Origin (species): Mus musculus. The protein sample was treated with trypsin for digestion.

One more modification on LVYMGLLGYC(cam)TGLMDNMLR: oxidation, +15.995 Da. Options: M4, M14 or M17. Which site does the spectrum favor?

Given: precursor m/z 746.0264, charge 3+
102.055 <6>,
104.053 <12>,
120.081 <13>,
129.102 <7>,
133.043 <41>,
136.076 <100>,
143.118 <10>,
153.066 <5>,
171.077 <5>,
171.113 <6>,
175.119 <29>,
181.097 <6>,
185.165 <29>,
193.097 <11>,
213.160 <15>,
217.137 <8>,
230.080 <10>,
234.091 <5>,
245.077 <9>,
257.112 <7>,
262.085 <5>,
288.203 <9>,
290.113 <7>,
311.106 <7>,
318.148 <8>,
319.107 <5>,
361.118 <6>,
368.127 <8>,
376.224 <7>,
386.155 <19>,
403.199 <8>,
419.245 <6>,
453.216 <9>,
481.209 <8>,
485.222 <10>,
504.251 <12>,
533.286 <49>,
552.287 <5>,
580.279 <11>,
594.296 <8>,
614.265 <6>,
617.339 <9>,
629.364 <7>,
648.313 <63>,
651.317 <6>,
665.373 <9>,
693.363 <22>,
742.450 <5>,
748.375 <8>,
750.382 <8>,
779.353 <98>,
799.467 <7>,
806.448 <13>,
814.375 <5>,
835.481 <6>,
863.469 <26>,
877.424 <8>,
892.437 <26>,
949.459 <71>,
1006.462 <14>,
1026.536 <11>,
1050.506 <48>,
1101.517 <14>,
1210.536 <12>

The answer is M4, corresponding to LVYM(ox)GLLGYC(cam)TGLMDNMLR. A fit to y6 at 779.353, y8 at 949.459 and y9 at 1050.506 is obtained with M4 and not with M14. Supporting ion data: y5 at 648.313, y6 at 779.353 and y8 at 949.459. Fit: M4, not M17.

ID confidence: very strong, 99%
Assignments: imm(Y) = 136.08 | y6 = 779.35 | y8 = 949.46 | y5 = 648.31 | y4 = 533.29 | y9 = 1050.51 | imm(C(cam)) = 133.04 | y1 = 175.12 | a2 = 185.17 | y7 = 892.44 | b8 = 863.47 | b6 = 693.36 | b2 = 213.16 | b7 = 806.45 | y10 = 1210.54 | imm(M) = 104.05 | b5 = 580.28 | b9 = 1026.54 | internal GL-CO = 143.12 | y2 = 288.20 | a6 = 665.37 | internal YM(ox)G = 368.13 | internal M(ox)GL = 318.15 | internal YM(ox)GL = 481.21 | internal TGLM = 403.20 | b6-CH4SO = 629.36 | internal YM(ox) = 311.11 | b8-CH4SO = 799.47 | b3 = 376.22 | internal MDN = 361.12 | y3 = 419.25 | internal GL = 171.11 | b7-CH4SO = 742.45 | internal C(cam)T = 262.09 | internal C(cam)TG = 319.11 | internal C(cam)T-CO = 234.09 | a5 = 552.29